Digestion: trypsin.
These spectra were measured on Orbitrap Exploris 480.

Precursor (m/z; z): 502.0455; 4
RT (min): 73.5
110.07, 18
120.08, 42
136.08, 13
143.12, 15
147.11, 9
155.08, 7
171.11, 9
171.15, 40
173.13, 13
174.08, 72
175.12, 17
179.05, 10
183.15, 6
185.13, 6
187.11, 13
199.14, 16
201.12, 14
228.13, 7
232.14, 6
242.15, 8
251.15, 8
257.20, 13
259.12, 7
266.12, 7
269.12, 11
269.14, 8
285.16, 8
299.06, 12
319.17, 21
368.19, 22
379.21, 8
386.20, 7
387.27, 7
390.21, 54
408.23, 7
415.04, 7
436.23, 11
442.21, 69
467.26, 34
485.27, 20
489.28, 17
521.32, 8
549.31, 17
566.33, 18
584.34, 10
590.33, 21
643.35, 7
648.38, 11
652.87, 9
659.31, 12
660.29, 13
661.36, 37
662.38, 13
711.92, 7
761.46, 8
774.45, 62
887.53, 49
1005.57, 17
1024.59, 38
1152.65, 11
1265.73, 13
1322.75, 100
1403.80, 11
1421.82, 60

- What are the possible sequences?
  VVGGATVVGLGAHLIATVASGR
Posterior probability: 99%

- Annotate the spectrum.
  y14 = 1322.75, y8 = 774.45, y15 = 1421.82, y4 = 390.21, y9 = 887.53, a2 = 171.15, y10 = 1024.59, y7 = 661.36, b6-H2O = 467.26, y6 = 590.33, y3 = 319.17, b6 = 485.27, b7-H2O = 566.33, Imm-H = 110.07, y5 = 489.28, y1 = 175.12, b2 = 199.14, internal-GL-CO = 143.12, internal-TV = 201.12, y13 = 1265.73, internal-TV-CO = 173.13, y12 = 1152.65, y15-H2O = 1403.80, b7 = 584.34, y14-H2O^2 = 652.87, internal-GL = 171.11, internal-HL = 251.15, internal-VGGA = 285.16, internal-LGA = 242.15, internal-LGAH = 379.21, internal-GAH = 266.12, internal-GLG = 228.13, y7-H2O = 643.35, internal-IA = 185.13, y2 = 232.14

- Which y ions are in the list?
  y1, y2, y3, y4, y5, y6, y7, y8, y9, y10, y12, y13, y14 and y15.

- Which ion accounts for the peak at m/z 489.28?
  m/z 489.28 = y5; the last 5 residues (VASGR), charge 1+.

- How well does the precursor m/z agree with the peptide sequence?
  Computed m/z 502.0443, giving +2.4 ppm error.